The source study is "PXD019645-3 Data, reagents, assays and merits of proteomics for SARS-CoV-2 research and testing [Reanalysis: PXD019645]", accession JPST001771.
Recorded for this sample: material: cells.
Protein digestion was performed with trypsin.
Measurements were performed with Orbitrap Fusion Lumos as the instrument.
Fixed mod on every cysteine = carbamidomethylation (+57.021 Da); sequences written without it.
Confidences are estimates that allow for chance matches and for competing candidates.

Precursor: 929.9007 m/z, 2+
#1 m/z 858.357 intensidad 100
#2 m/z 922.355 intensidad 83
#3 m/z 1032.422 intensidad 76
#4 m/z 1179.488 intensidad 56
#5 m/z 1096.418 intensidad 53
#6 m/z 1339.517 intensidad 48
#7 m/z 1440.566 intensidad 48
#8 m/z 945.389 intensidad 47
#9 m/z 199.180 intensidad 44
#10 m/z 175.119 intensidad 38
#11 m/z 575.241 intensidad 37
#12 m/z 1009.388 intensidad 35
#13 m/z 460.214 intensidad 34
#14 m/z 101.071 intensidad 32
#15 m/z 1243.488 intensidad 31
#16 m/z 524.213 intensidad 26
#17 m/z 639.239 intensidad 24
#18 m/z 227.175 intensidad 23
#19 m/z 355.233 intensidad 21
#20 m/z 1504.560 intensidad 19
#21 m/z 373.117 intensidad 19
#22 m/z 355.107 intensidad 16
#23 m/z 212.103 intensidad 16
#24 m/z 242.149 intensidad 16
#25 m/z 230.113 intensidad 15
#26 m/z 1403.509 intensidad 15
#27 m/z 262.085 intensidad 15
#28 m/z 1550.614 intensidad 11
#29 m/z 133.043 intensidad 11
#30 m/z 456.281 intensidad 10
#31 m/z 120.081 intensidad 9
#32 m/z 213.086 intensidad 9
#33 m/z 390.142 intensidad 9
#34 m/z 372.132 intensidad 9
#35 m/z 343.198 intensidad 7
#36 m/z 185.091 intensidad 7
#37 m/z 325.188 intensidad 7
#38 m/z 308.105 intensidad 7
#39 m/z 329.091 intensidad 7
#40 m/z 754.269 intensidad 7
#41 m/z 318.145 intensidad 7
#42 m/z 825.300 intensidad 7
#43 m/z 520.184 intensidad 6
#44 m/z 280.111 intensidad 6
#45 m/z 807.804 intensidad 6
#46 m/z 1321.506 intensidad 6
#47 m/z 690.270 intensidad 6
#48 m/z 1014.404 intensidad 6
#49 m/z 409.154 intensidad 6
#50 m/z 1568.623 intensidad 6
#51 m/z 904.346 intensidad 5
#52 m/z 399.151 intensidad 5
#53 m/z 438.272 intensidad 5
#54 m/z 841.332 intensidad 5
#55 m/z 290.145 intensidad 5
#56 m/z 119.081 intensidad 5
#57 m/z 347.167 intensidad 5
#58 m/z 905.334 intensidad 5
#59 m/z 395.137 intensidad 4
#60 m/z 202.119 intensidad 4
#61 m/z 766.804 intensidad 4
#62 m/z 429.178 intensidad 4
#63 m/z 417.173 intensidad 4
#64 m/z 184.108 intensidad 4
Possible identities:
1) LLQTCFSSPADDSM(+15.99)DR (very high, 99%)
PTMs: oxidation on M14
Precursor mass error: -0.3 ppm
Cleavages seen: 13 of 15
Observed mass: 1857.787 Da
Peak identities: 175.119 -> y1 +R, 290.145 -> y2 +D, 524.213 -> y4 +SM(+15.99), 639.239 -> y5 +D, 754.269 -> y6 +D, 825.300 -> y7 +A, 922.355 -> y8 +P, 1009.388 -> y9 +S, 1096.418 -> y10 +S, 1243.488 -> y11 +F, 1403.509 -> y12 +C, 1504.560 -> y13 +T, 227.175 -> b2 +LL, 355.233 -> b3 +Q, 456.281 -> b4 +T, 460.214 -> y4-CH4SO, 575.241 -> y5-CH4SO, 690.270 -> y6-CH4SO, 858.357 -> y8-CH4SO, 904.346 -> y8-H2O, 905.334 -> y8-NH3, 945.389 -> y9-CH4SO, 1032.422 -> y10-CH4SO, 1179.488 -> y11-CH4SO, 1339.517 -> y12-CH4SO, 1440.566 -> y13-CH4SO, 1568.623 -> y14-CH4SO, 807.804 -> y14-H2O++, 438.272 -> b4-H2O, 199.180 -> a2, 325.188 -> int(LQT-H2O), 343.198 -> int(LQT), 372.132 -> int(QTC-H2O), 390.142 -> int(QTC), 395.137 -> int(CFS), 399.151 -> int(PADD), 409.154 -> int(TCF), 101.071 -> immonium Q, 120.081 -> immonium F, 133.043 -> immonium C(cam)